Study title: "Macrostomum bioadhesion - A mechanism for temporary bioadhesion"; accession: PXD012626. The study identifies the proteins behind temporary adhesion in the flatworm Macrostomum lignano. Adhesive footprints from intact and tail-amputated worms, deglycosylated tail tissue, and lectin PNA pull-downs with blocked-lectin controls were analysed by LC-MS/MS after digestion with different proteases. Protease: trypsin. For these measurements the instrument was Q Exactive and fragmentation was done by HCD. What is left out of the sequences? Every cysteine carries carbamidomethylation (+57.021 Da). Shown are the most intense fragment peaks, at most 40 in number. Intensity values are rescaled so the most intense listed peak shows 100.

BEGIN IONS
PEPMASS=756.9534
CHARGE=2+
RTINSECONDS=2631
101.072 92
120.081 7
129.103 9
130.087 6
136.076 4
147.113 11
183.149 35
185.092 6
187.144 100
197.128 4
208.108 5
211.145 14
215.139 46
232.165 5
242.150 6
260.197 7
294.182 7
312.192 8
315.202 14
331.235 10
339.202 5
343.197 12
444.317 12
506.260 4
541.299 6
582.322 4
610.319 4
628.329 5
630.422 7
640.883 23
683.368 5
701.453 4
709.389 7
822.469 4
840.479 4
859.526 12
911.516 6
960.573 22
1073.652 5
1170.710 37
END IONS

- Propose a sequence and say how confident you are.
  1. TLQPITTGASVLAIK	0.99

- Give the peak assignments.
  101.072 (imm Q); 129.103 (y1-H2O); 130.087 (y1-NH3); 147.113 (y1); 183.149 (PI-CO internal); 187.144 (a2); 197.128 (b2-H2O); 211.145 (PI internal); 215.139 (b2); 242.150 (LQ internal); 260.197 (y2); 294.182 (PIT-H2O internal); 312.192 (PIT internal); 315.202 (a3); 331.235 (y3); 339.202 (LQP internal); 343.197 (b3); 444.317 (y4); 541.299 (PITTGA internal); 630.422 (y6); 640.883 (y13-H2O^2+); 701.453 (y7); 859.526 (y9); 960.573 (y10); 1073.652 (y11); 1170.710 (y12)